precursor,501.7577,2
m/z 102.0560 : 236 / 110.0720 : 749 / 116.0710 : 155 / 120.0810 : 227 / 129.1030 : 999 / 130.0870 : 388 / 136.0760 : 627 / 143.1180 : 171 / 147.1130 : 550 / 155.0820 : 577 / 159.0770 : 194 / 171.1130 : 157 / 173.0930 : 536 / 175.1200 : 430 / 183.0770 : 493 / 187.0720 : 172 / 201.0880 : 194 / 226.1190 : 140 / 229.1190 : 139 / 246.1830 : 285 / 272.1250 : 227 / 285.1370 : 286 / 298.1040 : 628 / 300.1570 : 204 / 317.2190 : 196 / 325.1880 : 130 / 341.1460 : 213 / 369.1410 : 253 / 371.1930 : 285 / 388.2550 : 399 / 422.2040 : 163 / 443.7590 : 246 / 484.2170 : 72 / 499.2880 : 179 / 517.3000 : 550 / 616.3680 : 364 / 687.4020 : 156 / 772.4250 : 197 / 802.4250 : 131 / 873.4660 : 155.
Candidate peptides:
#1 EADAVEAAVK (prob. 99%)
PTMs: none
Monoisotopic mass: 1001.5029 Da
Precursor error: -2.1 ppm
Intensity explained: 66%
Bond coverage: 9 of 9
Protein: 3-isopropylmalate dehydrogenase (leu-1, P34738)
Position in protein: 324-333
Organism: Neurospora crassa
Measured neutral mass: 1001.501 Da
Peak assignments:
m/z 102.0560 : 236 a1 / 110.0720 : 749 ? / 116.0710 : 155 ? / 120.0810 : 227 ? / 129.1030 : 999 y1-H2O / 130.0870 : 388 y1-NH3 / 136.0760 : 627 ? / 143.1180 : 171 internal AV-CO / 147.1130 : 550 y1 / 155.0820 : 577 ? / 159.0770 : 194 internal AD-CO / 171.1130 : 157 internal AV / 173.0930 : 536 a2 / 175.1200 : 430 ? / 183.0770 : 493 b2-H2O / 187.0720 : 172 internal AD / 201.0880 : 194 b2 / 226.1190 : 140 ? / 229.1190 : 139 internal VE / 246.1830 : 285 y2 / 272.1250 : 227 internal EAA / 285.1370 : 286 ? / 298.1040 : 628 b3-H2O / 300.1570 : 204 internal AVE / 317.2190 : 196 y3 / 325.1880 : 130 ? / 341.1460 : 213 ? / 369.1410 : 253 b4-H2O / 371.1930 : 285 internal AVEA / 388.2550 : 399 y4 / 422.2040 : 163 ? / 443.7590 : 246 ? / 484.2170 : 72 ? / 499.2880 : 179 y5-H2O / 517.3000 : 550 y5 / 616.3680 : 364 y6 / 687.4020 : 156 y7 / 772.4250 : 197 ? / 802.4250 : 131 y8 / 873.4660 : 155 y9.

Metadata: The sample was sourced from Neurospora crassa. Conditions of this sample: strain: FGSC 2489; genotype: wild type; medium: Vogel's salts, pre-grown on 2% sucrose; treatment: D-xylose; dose: 2 mM; time: 2 minute. For digestion, trypsin was used. Mass spectrometer used: Q Exactive.